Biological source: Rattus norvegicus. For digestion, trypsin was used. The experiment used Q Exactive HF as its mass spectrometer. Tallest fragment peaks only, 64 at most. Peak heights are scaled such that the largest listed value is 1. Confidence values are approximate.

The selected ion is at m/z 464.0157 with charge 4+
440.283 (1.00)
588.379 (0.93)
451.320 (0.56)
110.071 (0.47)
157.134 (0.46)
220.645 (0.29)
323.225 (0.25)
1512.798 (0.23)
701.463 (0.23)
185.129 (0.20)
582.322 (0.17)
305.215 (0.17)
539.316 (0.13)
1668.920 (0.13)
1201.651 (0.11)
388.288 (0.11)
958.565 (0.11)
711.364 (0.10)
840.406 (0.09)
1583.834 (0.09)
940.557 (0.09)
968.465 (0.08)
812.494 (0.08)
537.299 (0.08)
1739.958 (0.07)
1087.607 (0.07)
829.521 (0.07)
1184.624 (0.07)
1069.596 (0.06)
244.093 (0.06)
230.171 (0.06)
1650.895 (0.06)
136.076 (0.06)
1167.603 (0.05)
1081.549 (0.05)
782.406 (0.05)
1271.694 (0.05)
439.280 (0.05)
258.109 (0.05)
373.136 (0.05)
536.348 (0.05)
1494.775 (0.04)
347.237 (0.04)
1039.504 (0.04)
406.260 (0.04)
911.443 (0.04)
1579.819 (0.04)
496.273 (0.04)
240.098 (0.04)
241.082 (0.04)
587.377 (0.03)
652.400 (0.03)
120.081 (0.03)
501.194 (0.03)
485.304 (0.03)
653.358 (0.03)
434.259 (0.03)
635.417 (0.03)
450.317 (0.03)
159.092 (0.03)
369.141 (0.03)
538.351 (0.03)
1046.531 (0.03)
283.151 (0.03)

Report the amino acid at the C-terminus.
Lysine (K).

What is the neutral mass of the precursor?
The value is 1852.034 Da, the product of (m/z − 1.00728) and 4.

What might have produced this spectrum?
  [+304.2071]-LAYNEEQIHK[+304.2071] [99%]

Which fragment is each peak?
- 588.379: y2
- 451.320: y1
- 110.071: imm(H)
- 701.463: y3
- 305.215: cleaved tag
- 1201.651: y7
- 958.565: y5
- 940.557: y5-H2O
- 812.494: y4-NH3
- 1087.607: y6
- 829.521: y4
- 1184.624: y7-NH3
- 1069.596: y6-H2O
- 136.076: imm(Y)
- 373.136: internal NEE
- 652.400: b3
- 501.194: internal NEEQ

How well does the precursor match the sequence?
A theoretical m/z of 464.0158 puts the error at -0.2 ppm.

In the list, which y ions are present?
y1, y2, y3, y4, y5, y6 and y7.

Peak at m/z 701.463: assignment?
The peak at m/z 701.463 is assigned to y3, which represents the last 3 residues (IHK), charge 1+.

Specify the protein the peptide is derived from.
Serine/threonine-protein kinase TBK1 (Tbk1, D4A7D3), residues 575 to 584.